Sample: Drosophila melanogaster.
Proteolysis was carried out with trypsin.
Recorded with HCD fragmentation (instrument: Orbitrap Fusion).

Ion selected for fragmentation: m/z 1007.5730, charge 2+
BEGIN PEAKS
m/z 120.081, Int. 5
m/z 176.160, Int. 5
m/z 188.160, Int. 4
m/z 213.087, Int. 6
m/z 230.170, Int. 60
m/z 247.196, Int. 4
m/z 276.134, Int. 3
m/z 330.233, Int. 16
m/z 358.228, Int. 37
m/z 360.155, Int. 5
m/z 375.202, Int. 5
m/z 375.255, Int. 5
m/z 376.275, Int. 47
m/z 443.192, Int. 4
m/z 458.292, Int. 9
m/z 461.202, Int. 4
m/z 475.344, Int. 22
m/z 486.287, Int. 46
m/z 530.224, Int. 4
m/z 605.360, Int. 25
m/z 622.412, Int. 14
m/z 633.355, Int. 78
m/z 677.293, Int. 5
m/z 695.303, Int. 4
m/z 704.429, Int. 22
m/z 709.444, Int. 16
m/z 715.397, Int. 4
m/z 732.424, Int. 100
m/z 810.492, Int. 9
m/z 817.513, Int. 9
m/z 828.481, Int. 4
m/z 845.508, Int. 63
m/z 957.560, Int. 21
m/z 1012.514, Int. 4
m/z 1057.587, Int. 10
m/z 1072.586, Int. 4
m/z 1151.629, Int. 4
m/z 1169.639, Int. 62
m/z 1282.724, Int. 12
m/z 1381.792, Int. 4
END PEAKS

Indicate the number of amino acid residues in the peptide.
13 residues long.

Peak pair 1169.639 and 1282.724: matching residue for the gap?
Difference 113.085, in line with leucine or isoleucine (L/I) (residue mass 113.084).

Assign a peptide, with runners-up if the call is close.
[TMT6plex]-QQFVIPDFTSFVK[TMT6plex], probability 0.99

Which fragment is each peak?
376.28 (y1+) | 475.34 (y2+) | 622.41 (y3+) | 709.44 (y4+) | 810.49 (y5+) | 957.56 (y6+) | 1072.59 (y7+) | 1169.64 (y8+) | 1282.72 (y9+) | 1381.79 (y10+) | 358.23 (b1+) | 486.29 (b2+) | 633.36 (b3+) | 732.42 (b4+) | 845.51 (b5+) | 1057.59 (b7+) | 1151.63 (y8-H2O+) | 715.40 (b4-NH3+) | 828.48 (b5-NH3+) | 330.23 (a1+) | 458.29 (a2+) | 605.36 (a3+) | 704.43 (a4+) | 817.51 (a5+) | 213.09 (int PD) | 276.13 (int QF) | 360.16 (int PDF) | 375.20 (int QFV) | 461.20 (int PDFT) | 695.30 (int PDFTSF) | 120.08 (imm. F) | 230.17 (whole tag)

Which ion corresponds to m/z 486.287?
Peak m/z 486.287 -> b2+: the first 2 residues (QQ), charge 1+.

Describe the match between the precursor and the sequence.
theoretical_mz=1007.5743; error=-1.3 ppm.

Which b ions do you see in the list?
b1, b2, b3, b4, b5 and b7.

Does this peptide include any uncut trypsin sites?
Zero missed sites.